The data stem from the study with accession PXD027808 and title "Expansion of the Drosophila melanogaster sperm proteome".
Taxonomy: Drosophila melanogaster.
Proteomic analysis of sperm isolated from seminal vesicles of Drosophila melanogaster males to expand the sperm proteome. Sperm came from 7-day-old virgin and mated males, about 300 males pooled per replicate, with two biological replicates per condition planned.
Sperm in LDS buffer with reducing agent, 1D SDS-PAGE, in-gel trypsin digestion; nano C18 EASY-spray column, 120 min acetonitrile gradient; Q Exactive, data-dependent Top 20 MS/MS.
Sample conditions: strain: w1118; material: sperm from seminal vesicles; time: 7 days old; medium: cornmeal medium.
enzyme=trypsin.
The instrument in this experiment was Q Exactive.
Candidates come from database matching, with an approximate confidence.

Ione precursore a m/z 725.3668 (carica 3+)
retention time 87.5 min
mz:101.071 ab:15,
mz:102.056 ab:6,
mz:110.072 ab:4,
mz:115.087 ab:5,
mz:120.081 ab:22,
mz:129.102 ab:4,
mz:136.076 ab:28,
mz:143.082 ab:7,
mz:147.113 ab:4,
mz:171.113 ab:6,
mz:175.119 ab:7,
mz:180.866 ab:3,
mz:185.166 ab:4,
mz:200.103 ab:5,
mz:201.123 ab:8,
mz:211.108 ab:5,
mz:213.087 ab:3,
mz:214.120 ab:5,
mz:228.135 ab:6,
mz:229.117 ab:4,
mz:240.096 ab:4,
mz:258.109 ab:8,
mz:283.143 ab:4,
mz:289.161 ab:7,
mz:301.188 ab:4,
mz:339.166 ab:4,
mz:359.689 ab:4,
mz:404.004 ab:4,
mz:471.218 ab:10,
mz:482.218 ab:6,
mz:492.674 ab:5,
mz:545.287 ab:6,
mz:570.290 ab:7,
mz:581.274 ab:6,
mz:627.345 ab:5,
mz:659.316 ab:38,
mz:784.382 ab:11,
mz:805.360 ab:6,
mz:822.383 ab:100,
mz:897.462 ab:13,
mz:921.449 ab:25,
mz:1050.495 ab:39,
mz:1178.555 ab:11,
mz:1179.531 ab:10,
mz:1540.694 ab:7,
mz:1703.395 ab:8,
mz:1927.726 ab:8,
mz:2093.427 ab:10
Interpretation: AAAQEVVDIVQEVYNQQNR
Chance of being right: 99%
Mods: none
Monoisotopic mass: 2173.0764 Da
Explained intensity: 75%
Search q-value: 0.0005
Peaks accounted for:
101.071	Imm-Q
102.056	Imm-E
115.087	a2
136.076	Imm-Y
143.082	b2
175.119	y1
200.103	int. AQ
201.123	int. EV-CO
211.108	int. EV-H2O
214.120	b3
228.135	int. VQ
229.117	int. EV
240.096	int. QE-H2O
258.109	int. QE
289.161	y2
471.218	b5
545.287	y4
570.290	b6
581.274	y9-NH3²⁺
659.316	y5
784.382	b8
805.360	y6-NH3
822.383	y6
897.462	b9
921.449	y7
1050.495	y8
1178.555	y9